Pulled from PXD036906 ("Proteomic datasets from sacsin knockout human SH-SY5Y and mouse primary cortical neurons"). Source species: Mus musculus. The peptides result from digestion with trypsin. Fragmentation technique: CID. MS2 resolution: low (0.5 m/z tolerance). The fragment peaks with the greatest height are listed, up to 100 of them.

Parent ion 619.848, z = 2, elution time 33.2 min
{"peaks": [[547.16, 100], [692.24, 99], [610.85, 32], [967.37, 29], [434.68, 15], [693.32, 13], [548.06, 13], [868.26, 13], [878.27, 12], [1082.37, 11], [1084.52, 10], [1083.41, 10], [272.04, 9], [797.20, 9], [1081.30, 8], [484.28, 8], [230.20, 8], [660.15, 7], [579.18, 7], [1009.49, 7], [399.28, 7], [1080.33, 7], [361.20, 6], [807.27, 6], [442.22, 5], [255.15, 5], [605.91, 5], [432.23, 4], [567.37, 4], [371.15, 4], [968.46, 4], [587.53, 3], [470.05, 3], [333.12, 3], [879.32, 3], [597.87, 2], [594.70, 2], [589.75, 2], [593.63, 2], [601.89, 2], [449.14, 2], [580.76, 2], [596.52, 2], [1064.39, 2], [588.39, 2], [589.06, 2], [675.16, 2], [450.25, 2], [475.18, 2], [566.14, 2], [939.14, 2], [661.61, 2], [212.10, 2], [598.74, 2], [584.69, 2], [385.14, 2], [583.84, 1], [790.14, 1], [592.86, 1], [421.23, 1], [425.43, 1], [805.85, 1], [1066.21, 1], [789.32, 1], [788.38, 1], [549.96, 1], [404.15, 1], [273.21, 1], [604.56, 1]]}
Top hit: (tmt)-MADLHAVPR (confident)
Elemental formula: C51[13C]4H92N15[15N]O14S | Monoisotopic mass: 1237.6804 Da | Cleavages seen: 7 of 8 | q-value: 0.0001 | Taxon: Mus musculus | Precursor neutral mass: 1237.681 Da | Order not shown by the fragments: P8-R9
Peak annotations: 272.04 -> y2; 333.12 -> a1; 361.20 -> b1; 371.15 -> y3; 432.23 -> b2; 434.68 -> b6^2; 442.22 -> y4; 484.28 -> b7^2; 547.16 -> b3; 548.06 -> b3 isotope; 579.18 -> y5; 610.85 -> prec-H2O^2; 660.15 -> b4; 692.24 -> y6; 693.32 -> y6 isotope; 797.20 -> b5; 807.27 -> y7; 868.26 -> b6; 878.27 -> y8; 879.32 -> y8 isotope; 967.37 -> b7; 968.46 -> b7 isotope